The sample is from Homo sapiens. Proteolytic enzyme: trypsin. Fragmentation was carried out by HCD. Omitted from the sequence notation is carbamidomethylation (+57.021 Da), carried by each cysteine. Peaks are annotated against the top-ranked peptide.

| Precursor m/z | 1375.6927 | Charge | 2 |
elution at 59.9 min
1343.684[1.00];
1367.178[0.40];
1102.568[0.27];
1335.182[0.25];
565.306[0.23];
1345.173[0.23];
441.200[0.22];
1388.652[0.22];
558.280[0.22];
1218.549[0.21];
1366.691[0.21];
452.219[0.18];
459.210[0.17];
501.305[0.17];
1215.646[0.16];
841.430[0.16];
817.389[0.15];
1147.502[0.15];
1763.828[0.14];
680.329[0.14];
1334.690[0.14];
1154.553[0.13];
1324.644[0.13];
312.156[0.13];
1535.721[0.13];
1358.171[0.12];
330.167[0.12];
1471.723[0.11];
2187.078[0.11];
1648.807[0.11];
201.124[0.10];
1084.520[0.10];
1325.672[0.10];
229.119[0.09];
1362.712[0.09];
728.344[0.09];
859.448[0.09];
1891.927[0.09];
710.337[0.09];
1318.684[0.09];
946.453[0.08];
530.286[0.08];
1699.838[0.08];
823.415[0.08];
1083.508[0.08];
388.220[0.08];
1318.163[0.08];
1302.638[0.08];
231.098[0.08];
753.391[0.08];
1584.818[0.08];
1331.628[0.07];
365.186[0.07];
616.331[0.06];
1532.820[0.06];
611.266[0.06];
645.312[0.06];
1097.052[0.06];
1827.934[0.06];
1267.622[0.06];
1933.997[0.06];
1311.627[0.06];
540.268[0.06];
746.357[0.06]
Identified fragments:
| m/z | ion |
|---|---|
| 1343.684 | prec-CH4SO++ |
| 1367.178 | prec-NH3++ |
| 1102.568 | b10 |
| 565.306 | y5 |
| 441.200 | b4-H2O |
| 1388.652 | y13 |
| 558.280 | b5 |
| 1218.549 | y11 |
| 1366.691 | prec-H2O++ |
| 452.219 | y4 |
| 459.210 | b4 |
| 501.305 | y5-CH4SO |
| 1215.646 | b11 |
| 841.430 | b8-H2O |
| 817.389 | y7 |
| 1147.502 | y10 |
| 1763.828 | y16 |
| 680.329 | y6 |
| 1154.553 | y11-CH4SO |
| 312.156 | b3-H2O |
| 1535.721 | y14 |
| 330.167 | b3 |
| 1471.723 | y14-CH4SO |
| 1648.807 | y15 |
| 201.124 | a2 |
| 1084.520 | b20-H2O++ |
| 229.119 | b2 |
| 1362.712 | b12 |
| 728.344 | b7-H2O |
| 859.448 | b8 |
| 1891.927 | y17 |
| 530.286 | a5 |
| 1699.838 | y16-CH4SO |
| 1083.508 | y10-CH4SO |
| 388.220 | y4-CH4SO |
| 1318.163 | y24++ |
| 1302.638 | b24++ |
| 231.098 | TE internal |
| 753.391 | y7-CH4SO |
| 1331.628 | y12 |
| 365.186 | y3 |
| 616.331 | y6-CH4SO |
| 1532.820 | b14 |
| 645.312 | b6 |
| 1097.052 | y20++ |
| 1827.934 | y17-CH4SO |
| 1933.997 | b18 |
| 540.268 | b5-H2O |
| 746.357 | b7 |
Proposed peptide: DLTEVSTLKDLFGLASNEHDLSM[Oxidation]AK [near certain, 99%]
Error: +8.3 ppm
Backbone bonds with an ion: 21 of 24
Protein match: DCC-interacting protein 13-beta (APPL2, Q8NEU8)
Species: Homo sapiens
Residues whose order the peaks leave open: S16-E18, M23-A24